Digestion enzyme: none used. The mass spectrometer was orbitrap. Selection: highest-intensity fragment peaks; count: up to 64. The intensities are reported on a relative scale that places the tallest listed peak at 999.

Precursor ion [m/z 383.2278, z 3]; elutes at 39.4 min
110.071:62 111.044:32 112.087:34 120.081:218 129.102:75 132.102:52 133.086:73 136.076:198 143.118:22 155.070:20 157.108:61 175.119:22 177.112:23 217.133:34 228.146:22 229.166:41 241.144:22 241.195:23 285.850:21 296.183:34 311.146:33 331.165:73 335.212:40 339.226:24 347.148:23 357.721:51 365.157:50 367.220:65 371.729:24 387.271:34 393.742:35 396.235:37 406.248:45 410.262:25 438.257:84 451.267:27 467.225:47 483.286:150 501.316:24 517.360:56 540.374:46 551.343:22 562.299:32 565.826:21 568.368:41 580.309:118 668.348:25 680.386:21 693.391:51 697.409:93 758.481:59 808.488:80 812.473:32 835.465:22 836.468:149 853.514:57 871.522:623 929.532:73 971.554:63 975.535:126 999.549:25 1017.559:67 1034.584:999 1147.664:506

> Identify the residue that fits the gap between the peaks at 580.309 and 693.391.
Gap: 113.082 | Match: leucine or isoleucine (L/I) | Residue mass: 113.084

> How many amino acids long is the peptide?
Residue count: 9.

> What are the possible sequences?
#1 RRAALERYL, 99%

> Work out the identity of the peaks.
Imm-R-NH3 (112.087) | y1 (132.102) | Imm-Y (136.076) | b2^2 (157.108) | b4^2 (228.146) | b2-NH3 (296.183) | b3-NH3 (367.220) | b4-NH3 (438.257) | y3 (451.267) | a5 (540.374) | b5-NH3 (551.343) | y4-H2O (562.299) | b5 (568.368) | y4 (580.309) | b6-NH3 (680.386) | y5 (693.391) | b6 (697.409) | y7 (835.465) | b7 (853.514) | b8-NH3 (999.549) | prec (1147.664)

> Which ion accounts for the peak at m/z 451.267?
At m/z 451.267 the ion is y3, which denotes the last 3 residues (RYL), charge 1+.